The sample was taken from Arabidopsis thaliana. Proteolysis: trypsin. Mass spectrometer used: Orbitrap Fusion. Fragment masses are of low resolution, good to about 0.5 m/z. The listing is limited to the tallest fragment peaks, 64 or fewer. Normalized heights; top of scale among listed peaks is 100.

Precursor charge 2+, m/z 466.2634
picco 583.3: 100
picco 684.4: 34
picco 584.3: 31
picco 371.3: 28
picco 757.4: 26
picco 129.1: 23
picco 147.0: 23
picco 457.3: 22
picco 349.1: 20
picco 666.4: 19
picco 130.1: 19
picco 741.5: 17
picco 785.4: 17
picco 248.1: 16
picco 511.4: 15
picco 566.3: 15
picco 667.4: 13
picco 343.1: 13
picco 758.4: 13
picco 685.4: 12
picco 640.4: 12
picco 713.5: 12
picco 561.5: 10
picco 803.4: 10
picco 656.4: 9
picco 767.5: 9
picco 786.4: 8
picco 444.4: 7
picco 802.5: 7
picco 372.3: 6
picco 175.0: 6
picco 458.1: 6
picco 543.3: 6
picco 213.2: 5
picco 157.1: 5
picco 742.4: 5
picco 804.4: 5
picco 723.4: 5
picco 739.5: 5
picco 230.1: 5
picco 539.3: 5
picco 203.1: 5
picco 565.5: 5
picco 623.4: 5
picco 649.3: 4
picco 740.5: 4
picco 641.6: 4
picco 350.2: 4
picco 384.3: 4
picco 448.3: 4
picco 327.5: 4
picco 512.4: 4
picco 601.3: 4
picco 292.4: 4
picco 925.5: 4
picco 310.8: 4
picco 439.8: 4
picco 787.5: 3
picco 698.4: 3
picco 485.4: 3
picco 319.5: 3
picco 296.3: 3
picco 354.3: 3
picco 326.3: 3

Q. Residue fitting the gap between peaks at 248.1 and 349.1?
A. The gap amounts to 101.0; the matching residue is threonine (T) at residue mass 101.0.

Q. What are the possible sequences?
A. RTLPDTTK
Chance of being right: 95%
Alternative assignments: none close

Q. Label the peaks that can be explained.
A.
- 129.1: a1 or y1-H2O
- 147.0: y1
- 248.1: y2
- 343.1: a3 or b6²⁺
- 349.1: y3
- 350.2: y3 iso1
- 354.3: b3-NH3
- 371.3: b3
- 372.3: b3 iso1
- 457.3: precursor-H2O²⁺
- 543.3: y5-H2O
- 566.3: b5-NH3
- 583.3: b5
- 584.3: b5 iso1
- 656.4: a6 or y6-H2O
- 666.4: b6-H2O
- 684.4: b6
- 685.4: b6 iso1
- 757.4: y7-H2O or a7
- 785.4: b7
- 786.4: b7 iso1

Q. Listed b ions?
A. b3, b5, b6 and b7.